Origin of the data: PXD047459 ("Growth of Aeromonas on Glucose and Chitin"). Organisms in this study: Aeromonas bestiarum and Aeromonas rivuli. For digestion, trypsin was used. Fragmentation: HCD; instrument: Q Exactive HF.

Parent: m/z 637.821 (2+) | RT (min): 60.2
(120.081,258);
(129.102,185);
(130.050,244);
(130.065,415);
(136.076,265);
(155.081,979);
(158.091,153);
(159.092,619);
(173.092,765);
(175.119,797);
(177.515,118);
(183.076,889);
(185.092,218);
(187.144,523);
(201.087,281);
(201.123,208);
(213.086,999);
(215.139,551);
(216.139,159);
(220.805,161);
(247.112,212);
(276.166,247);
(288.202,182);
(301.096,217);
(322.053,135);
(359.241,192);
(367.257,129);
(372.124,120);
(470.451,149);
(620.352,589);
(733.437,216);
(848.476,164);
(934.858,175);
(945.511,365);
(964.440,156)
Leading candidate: EAEPDIFNAIR (secure)
Protein: Phosphoenolpyruvate carboxykinase (ATP) (pckA, A0AAP4N1Q5) | Location: 296-306 | Neutral mass: 1273.627 Da
Ions assigned:
mz,ion
120.081,immonium F
158.091,y1-NH3
173.092,a2
175.119,y1
183.076,b2-H2O
185.092,internal PD-CO
201.087,b2
213.086,internal PD
288.202,y2
359.241,y3
620.352,y5
733.437,y6
945.511,y8